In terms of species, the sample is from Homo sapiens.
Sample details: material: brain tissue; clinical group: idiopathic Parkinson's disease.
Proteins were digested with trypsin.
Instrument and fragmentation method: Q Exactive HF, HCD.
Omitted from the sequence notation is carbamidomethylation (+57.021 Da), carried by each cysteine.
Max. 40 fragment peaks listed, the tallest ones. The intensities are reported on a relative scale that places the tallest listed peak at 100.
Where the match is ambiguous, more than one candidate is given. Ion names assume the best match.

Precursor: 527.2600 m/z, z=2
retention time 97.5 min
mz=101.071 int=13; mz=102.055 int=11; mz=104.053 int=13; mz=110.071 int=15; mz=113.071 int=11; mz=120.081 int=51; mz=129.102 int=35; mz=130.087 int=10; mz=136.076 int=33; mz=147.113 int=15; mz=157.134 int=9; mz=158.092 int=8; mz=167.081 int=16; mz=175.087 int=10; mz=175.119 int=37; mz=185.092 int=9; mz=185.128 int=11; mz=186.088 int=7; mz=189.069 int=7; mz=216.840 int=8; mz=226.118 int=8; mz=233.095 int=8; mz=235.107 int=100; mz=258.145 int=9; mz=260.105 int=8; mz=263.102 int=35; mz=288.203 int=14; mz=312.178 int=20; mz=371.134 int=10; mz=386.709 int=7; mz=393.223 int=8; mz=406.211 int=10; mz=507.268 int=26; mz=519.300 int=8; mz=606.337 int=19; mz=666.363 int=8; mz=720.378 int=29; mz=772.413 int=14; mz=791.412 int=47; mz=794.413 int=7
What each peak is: imm F = 120.081 | y1-NH3 = 158.092 | y1 = 175.119 | internal AN = 186.088 | a2 = 235.107 | b2 = 263.102 | y3 = 393.223 | y4 = 507.268 | y5 = 606.337 | y6 = 720.378 | y7 = 791.412
Interpretation: DFANVNAFR, probability 99%
Modifications: none
Calculated monoisotopic mass: 1052.5039 Da
Precursor error: +1.4 ppm
Protein: NADP-dependent malic enzyme (ME1, P48163)
Position in protein: 246-254
Organism: Homo sapiens
Precursor neutral mass: 1052.505 Da
Peptide ends: one end was not made by the enzyme